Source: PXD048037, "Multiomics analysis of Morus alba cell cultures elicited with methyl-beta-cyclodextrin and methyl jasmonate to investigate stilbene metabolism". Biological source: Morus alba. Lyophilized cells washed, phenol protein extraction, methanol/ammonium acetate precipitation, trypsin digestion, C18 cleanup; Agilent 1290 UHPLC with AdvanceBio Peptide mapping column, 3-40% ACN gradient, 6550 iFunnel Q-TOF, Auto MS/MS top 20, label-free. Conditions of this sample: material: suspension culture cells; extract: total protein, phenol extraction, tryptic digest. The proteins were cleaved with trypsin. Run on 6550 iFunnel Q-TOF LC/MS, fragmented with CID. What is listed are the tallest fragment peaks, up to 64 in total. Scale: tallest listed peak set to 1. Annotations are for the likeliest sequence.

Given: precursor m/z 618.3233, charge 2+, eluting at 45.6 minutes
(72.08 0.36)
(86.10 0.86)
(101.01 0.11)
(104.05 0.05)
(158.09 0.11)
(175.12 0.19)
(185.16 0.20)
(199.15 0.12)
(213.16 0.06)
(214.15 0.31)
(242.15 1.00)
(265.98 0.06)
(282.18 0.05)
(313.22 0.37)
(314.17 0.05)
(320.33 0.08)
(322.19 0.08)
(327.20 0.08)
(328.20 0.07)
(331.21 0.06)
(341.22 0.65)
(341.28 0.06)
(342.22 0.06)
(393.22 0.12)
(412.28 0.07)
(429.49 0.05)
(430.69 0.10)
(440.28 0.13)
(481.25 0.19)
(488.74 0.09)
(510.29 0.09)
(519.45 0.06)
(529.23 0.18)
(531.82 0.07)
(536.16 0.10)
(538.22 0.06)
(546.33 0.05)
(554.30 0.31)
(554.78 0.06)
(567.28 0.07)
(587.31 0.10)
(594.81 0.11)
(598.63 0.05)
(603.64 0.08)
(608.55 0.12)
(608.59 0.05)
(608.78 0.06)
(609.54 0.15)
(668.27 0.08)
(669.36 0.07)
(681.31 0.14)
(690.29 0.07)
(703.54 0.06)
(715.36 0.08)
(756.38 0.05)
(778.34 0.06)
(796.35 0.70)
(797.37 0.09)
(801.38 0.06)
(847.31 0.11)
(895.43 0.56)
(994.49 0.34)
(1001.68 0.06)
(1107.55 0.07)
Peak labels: 72.08 -> imm V, 86.10 -> imm L/I, 158.09 -> y1-NH3, 175.12 -> y1, 185.16 -> int. IV-CO, 213.16 -> int. IV, 214.15 -> a3, 242.15 -> b3, 313.22 -> a4, 314.17 -> int. VVD, 322.19 -> y2, 341.22 -> b4, 393.22 -> y3, 440.28 -> b5, 488.74 -> y9-H2O 2+, 554.30 -> y10 2+, 567.28 -> y5, 669.36 -> b7, 756.38 -> b8, 778.34 -> y7-H2O, 796.35 -> y7, 895.43 -> y8, 994.49 -> y9, 1107.55 -> y10
Proposed peptide: GAIVVDNSSAFR
Estimated probability: 0.99
Next best: none
Modifications: none | Elemental formula: C53H86N16O18 | Error: +1.2 ppm | Intensity explained: 67% | Bond coverage: 9 of 11 | Protein: aspartate-semialdehyde dehydrogenase (L484_005522, W9R0S2) | Position in protein: 125-136